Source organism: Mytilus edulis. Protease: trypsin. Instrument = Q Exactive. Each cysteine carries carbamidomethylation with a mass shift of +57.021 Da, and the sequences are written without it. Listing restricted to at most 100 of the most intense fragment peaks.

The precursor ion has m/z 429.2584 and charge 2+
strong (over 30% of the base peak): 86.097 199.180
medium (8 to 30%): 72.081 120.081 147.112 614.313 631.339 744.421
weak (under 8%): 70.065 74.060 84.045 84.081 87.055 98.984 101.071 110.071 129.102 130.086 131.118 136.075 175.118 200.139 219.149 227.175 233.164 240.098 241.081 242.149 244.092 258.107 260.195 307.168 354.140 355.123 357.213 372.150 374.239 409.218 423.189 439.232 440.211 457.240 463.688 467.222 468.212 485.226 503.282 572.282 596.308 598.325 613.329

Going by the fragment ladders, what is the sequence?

The precursor appears at m/z 429.2584 with charge 2+; its neutral mass is 856.502 Da.

y series (read from the C-terminus; start 19.018, water plus a proton):
y1 147.112: +128.094 = K
y2 260.195: +113.083 = L/I
y3 374.239: +114.044 = N
y4 503.282: +129.043 = E
y5 631.339: +128.057 = Q
y6 744.421: +113.082 = L/I
MH+ exceeds the last y ion by 113.09, corresponding to L/I

The sequence assigned to this spectrum is LLQENIK, and its computed mass is 856.502 Da. The ladders do not distinguish L from I.

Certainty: almost certain, 99%
Marked peaks:
84.045,imm E-H2O
84.081,imm K-NH3
86.097,imm L/I
87.055,imm N
101.071,imm Q
129.102,y1-H2O+
130.086,y1-NH3+
147.112,y1+
199.180,a2+
227.175,b2+
240.098,internal-QE-H2O
242.149,internal-LQ
244.092,internal-EN
258.107,internal-QE
260.195,y2+
307.168,y5-H2O++
354.140,internal-QEN-H2O
357.213,y3-NH3+
372.150,internal-QEN
374.239,y3+
503.282,y4+
613.329,y5-H2O+
614.313,y5-NH3+
631.339,y5+
744.421,y6+